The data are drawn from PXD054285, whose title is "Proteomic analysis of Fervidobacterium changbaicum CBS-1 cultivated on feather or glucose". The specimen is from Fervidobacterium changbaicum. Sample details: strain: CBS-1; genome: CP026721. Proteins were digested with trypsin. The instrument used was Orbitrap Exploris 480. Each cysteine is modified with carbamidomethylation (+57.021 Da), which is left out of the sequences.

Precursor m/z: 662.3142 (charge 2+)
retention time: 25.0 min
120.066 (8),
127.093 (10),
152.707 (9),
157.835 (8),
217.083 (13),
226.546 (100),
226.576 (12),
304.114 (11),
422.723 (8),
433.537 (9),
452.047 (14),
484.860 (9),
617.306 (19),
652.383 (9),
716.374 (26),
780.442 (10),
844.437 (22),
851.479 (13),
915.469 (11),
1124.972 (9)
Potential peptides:
1. M[Oxidation]RELAVQASSDT	very likely
Modifications: oxidation on M1; Calculated monoisotopic mass: 1322.6136 Da; Mass error: +0.2 ppm; Explained intensity: 40%; Cleavages seen: 5 of 11; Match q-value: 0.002; Specificity: one end was not made by the enzyme; Order taken from the database: M1-A5, S9-D11
Interpreted peaks: 120.066 (y1) | 217.083 (y2-H2O) | 304.114 (y3-H2O) | 422.723 (b7 2+) | 617.306 (b5) | 716.374 (b6) | 844.437 (b7) | 851.479 (b8-CH4SO) | 915.469 (b8)